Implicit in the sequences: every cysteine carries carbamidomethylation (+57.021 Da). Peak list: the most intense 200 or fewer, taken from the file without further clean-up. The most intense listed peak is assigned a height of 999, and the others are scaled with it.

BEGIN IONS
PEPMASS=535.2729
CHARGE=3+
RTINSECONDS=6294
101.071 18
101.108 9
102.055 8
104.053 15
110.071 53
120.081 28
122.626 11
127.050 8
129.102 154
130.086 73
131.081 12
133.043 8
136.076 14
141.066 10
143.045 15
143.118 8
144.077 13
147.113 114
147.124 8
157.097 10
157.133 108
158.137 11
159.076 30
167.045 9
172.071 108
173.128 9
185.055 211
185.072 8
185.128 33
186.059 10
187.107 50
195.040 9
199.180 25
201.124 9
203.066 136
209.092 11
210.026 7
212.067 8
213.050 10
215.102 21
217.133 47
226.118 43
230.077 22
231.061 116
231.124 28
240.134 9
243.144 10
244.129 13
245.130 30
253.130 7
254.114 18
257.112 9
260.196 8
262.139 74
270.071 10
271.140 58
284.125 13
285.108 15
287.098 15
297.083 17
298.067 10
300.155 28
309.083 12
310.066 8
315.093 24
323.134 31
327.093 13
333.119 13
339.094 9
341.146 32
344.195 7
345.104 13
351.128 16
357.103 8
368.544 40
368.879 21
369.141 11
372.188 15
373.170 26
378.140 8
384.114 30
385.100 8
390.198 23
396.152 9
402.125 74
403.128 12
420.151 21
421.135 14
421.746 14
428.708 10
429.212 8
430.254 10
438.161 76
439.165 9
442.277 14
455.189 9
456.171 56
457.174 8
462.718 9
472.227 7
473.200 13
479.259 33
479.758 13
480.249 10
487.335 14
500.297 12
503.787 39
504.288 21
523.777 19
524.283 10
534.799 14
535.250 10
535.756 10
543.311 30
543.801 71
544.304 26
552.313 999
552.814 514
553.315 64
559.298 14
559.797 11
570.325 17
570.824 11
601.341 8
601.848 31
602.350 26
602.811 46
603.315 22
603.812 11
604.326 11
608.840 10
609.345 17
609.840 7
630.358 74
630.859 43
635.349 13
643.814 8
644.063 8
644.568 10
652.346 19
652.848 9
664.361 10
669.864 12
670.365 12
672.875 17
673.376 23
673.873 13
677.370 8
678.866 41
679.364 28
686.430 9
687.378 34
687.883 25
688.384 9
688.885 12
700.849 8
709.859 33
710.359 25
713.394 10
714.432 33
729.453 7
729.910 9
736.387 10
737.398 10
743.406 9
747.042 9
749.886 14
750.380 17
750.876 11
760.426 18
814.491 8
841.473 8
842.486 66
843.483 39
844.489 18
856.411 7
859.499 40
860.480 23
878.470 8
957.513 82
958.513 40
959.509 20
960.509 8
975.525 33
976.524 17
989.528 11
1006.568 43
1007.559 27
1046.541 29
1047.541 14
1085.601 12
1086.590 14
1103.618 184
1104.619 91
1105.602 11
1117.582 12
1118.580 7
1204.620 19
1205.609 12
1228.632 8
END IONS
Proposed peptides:
- DDNGVPFVRTIQDK 99%
Modifications: none; Precursor error: -2.1 ppm; Backbone bonds with an ion: 11 of 13; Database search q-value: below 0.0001; Source protein: Fructose-bisphosphate aldolase C (ALDOC, P09972); Neutral mass: 1602.797 Da
Fragment assignments:
y1 +K 147.113
y2 +D 262.139
y3 +Q 390.198
y5 +TI 604.326
y6 +R 760.426
y7 +V 859.499
y7++ 430.254
y8 +F 1006.568
y8++ 503.787
y9 +P 1103.618
y9++ 552.313
y10++ +V 601.848
y11++ +G 630.358
y12++ +N 687.378
b2 +DD 231.061
b3 +N 345.104
b4 +G 402.125
y1-H2O 129.102
y1-NH3 130.086
y2-H2O 244.129
y3-H2O 372.188
y3-NH3 373.170
y6-NH3 743.406
y9-H2O 1085.601
y9-NH3 1086.590
y9-H2O++ 543.311
y9-NH3++ 543.801
y12-NH3++ 678.866
b2-H2O 213.050
b3-H2O 327.093
b4-H2O 384.114
b4-NH3 385.100
a2 203.066
NG-CO internal 144.077
GV internal 157.097
NG internal 172.071
PF-CO internal 217.133
DN internal 230.077
PF internal 245.130
NGV internal 271.140
DNG internal 287.098
VPF internal 344.195
PFVR internal 500.297
FVRT internal 504.288
PFVRT internal 601.341
PFVRTI internal 714.432
imm Q 101.071
imm K 101.108
imm F 120.081
b4 isotope 403.128
y9-NH3++ isotope 544.304
y9++ isotope 552.814
y9++ 2nd isotope 553.315
y10++ isotope 602.350
y11++ isotope 630.859
y12-NH3++ isotope 679.364
y12++ isotope 687.883
y12++ 2nd isotope 688.384
y12++ 3rd isotope 688.885
y9 isotope 1104.619

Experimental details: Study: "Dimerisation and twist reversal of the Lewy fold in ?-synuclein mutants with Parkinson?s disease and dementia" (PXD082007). Biological source: Homo sapiens. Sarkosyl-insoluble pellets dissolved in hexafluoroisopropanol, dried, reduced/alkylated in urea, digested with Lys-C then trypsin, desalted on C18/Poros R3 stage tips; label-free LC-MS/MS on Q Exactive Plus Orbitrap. Recorded for this sample: material: brain; extract: sarkosyl-insoluble fraction; clinical group: Parkinson's disease; method: label-free LC-MS/MS, Q Exactive Plus. Proteins were proteolysed with trypsin. Frag. method: HCD.